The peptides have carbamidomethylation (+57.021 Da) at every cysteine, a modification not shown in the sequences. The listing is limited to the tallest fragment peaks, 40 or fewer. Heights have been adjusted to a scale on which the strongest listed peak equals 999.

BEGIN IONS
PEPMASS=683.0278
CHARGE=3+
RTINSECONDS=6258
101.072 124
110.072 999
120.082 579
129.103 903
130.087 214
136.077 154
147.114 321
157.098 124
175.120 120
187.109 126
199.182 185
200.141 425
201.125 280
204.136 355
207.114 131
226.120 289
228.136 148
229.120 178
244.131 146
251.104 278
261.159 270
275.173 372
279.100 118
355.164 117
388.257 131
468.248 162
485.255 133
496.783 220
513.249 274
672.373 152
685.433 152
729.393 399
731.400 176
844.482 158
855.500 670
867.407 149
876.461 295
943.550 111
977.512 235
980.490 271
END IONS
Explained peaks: 101.072 -> Imm-Q, 129.103 -> y1-H2O, 130.087 -> y1-NH3, 136.077 -> Imm-Y, 147.114 -> y1, 244.131 -> y2-NH3, 261.159 -> y2, 731.400 -> y6, 844.482 -> y7, 943.550 -> y8
Suggested sequence: LPQTYDEEKVIIDEINK
Estimated confidence: 90%
Mass error: +4.6 ppm
Intensity explained: 24%
Precursor neutral mass: 2046.062 Da

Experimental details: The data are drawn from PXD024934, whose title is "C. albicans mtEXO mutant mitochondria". The origin of the sample is Candida albicans. Recorded for this sample: material: isolated mitochondria; extract: FASP trypsin digest. The protease used was trypsin. Spectra were acquired by HCD fragmentation; the instrument was LTQ Orbitrap Elite.